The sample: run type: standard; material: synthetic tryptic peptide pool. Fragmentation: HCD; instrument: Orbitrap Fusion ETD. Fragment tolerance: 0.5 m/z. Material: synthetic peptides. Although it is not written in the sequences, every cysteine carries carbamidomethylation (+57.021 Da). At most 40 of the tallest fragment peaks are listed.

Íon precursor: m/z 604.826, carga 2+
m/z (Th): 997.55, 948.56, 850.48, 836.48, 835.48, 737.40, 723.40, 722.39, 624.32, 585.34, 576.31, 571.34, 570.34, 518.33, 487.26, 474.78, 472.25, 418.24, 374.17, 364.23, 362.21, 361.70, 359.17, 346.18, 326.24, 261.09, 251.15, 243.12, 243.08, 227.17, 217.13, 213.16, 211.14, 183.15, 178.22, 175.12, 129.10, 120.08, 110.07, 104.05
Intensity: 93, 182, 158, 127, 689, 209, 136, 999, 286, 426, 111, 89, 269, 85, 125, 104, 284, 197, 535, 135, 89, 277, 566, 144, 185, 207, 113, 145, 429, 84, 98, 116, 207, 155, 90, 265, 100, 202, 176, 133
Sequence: FLLM(ox)SGGKPSR (99%)
Modified residues: oxidation on M4
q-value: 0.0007
Measured neutral mass: 1207.637 Da
Order taken from the database: F1-L2, M4-G7, P9-S10
Ions assigned:
y1: 175.12
b2-H2O: 243.08
b2: 261.09
a3: 346.18
y3: 359.17
b3: 374.17
y8 2+: 418.24
y4: 487.26
b7: 722.39
b7 13C: 723.40
y8: 835.48
y8 13C: 836.48
b8: 850.48
y9: 948.56